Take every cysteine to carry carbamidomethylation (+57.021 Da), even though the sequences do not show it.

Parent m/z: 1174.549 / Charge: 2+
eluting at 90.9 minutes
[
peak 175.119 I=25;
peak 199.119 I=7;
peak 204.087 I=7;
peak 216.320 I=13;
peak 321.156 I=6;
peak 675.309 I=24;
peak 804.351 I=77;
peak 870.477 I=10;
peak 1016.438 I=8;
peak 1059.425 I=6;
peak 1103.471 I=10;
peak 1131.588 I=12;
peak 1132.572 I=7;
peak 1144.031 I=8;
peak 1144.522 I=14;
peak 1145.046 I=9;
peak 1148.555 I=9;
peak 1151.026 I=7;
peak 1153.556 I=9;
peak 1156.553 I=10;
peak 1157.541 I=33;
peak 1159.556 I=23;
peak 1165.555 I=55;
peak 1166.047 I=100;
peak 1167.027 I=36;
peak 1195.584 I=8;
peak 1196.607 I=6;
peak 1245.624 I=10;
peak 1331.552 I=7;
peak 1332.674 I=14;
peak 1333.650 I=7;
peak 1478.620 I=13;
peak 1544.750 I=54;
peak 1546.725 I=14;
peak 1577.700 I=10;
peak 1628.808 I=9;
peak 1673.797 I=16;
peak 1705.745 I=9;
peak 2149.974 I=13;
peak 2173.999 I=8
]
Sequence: (ac)-RSPFLQVFNNSPDESSYYR, 85%
Modifications: acetylation on the N-terminus
Monoisotopic mass: 2347.0869 Da
Share of listed intensity explained: 68%
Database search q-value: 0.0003
Peak annotations:
| m/z | ion |
|---|---|
| 175.119 | y1 |
| 199.119 | b1 |
| 321.156 | y2-NH3 |
| 675.309 | y5 |
| 804.351 | y6 |
| 870.477 | b7 |
| 1016.438 | y8 |
| 1103.471 | y9 |
| 1131.588 | b9 |
| 1165.555 | parent-H2O++ |
| 1166.047 | parent-NH3++ |
| 1245.624 | b10 |
| 1331.552 | y11 |
| 1332.674 | b11 |
| 1478.620 | y12 |
| 1544.750 | b13 |
| 1577.700 | y13 |
| 1673.797 | b14 |
| 1705.745 | y14 |
| 2149.974 | y18 |
| 2173.999 | b18 |

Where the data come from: The sample was obtained from Mus musculus. The study asks whether glycolipid- and galectin-driven (GL-Lect) endocytosis operates in mouse intestinal enterocytes. Galectins in jejunum enterocyte lysates were enriched with lactose beads and identified by MS. His-tagged galectin-3 bound to jejunum (versus PBS alone) was pulled down with Ni-NTA to identify its binding partners. Sample details: strain: C57BL/6; material: jejunum enterocytes. Proteins were subjected to digestion with trypsin. Which fragmentation method? HCD.